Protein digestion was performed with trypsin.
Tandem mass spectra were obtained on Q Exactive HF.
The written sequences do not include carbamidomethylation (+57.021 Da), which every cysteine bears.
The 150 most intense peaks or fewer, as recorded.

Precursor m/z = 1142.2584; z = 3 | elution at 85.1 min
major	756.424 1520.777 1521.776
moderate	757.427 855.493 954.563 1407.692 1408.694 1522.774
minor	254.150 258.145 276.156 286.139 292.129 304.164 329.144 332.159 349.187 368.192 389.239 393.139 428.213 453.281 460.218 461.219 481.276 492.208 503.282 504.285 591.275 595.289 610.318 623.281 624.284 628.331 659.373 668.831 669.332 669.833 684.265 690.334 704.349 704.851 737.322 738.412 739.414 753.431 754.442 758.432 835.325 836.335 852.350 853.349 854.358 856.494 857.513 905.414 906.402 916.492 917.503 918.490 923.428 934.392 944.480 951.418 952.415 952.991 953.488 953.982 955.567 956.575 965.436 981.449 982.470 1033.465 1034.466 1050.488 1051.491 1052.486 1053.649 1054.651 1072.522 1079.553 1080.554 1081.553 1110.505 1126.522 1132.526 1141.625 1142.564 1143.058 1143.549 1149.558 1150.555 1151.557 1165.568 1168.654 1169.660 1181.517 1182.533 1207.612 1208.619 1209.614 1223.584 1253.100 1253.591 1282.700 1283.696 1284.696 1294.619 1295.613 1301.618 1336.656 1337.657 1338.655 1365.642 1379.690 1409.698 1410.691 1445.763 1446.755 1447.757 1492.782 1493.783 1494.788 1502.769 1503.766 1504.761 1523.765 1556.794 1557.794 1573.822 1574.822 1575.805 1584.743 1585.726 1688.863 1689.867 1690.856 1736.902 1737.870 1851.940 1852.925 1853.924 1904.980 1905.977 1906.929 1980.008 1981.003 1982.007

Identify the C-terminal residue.
Lysine (K).

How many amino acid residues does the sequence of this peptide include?
The peptide is 29 residues long.

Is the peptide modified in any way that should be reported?
No modifications to list.

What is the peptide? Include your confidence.
IIELFHYYQEALPAYQYNDVVVPGVNIEK, 99%

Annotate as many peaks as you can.
276.156 (y2), 389.239 (y3), 503.282 (y4), 659.373 (y6), 756.424 (y7), 855.493 (y8), 954.563 (y9), 1168.654 (y11), 1282.700 (y12), 1445.763 (y13), 1573.822 (y14), 1736.902 (y15), 1904.980 (y17), 952.991 (y17^2+), 753.431 (b6), 916.492 (b7), 1079.553 (b8), 1207.612 (b9), 1336.656 (b10), 668.831 (b10^2+), 1407.692 (b11), 704.349 (b11^2+), 1520.777 (b12), 1688.863 (b14), 1851.940 (b15), 1980.008 (b16), 258.145 (y2-H2O), 738.412 (y7-H2O), 1556.794 (y14-NH3), 944.480 (y17-NH3^2+), 1502.769 (b12-H2O), 1503.766 (b12-NH3), 1379.690 (a11), 1492.782 (a12), 254.150 (internal-VPG), 292.129 (internal-YQ), 329.144 (internal-QEA), 332.159 (internal-PAY), 368.192 (internal-PGVN), 393.139 (internal-YND), 428.213 (internal-NDVV), 460.218 (internal-PAYQ), 481.276 (internal-PGVNI), 492.208 (internal-YQEA), 610.318 (internal-PGVNIE), 623.281 (internal-PAYQY), 737.322 (internal-PAYQYN), 461.219 (internal-PAYQ isotope), 504.285 (y4 isotope), 624.284 (internal-PAYQY isotope), 669.332 (b10^2+ isotope), 669.833 (b10^2+ 2nd isotope), 704.851 (b11^2+ isotope), 757.427 (y7 isotope), 758.432 (y7 2nd isotope), 856.494 (y8 isotope), 917.503 (b7 isotope), 953.488 (y17^2+ isotope), 953.982 (y17^2+ 2nd isotope), 955.567 (y9 isotope), 956.575 (y9 2nd isotope), 1080.554 (b8 isotope), 1081.553 (b8 2nd isotope), 1169.660 (y11 isotope), 1208.619 (b9 isotope), 1209.614 (b9 2nd isotope), 1283.696 (y12 isotope), 1284.696 (y12 2nd isotope), 1337.657 (b10 isotope), 1338.655 (b10 2nd isotope), 1408.694 (b11 isotope), 1409.698 (b11 2nd isotope), 1410.691 (b11 3rd isotope), 1446.755 (y13 isotope), 1447.757 (y13 2nd isotope), 1493.783 (a12 isotope), 1494.788 (a12 2nd isotope), 1504.761 (b12-NH3 isotope), 1521.776 (b12 isotope), 1522.774 (b12 2nd isotope), 1523.765 (b12 3rd isotope), 1557.794 (y14-NH3 isotope), 1574.822 (y14 isotope), 1689.867 (b14 isotope), 1690.856 (b14 2nd isotope), 1905.977 (y17 isotope), 1981.003 (b16 isotope), 1982.007 (b16 2nd isotope)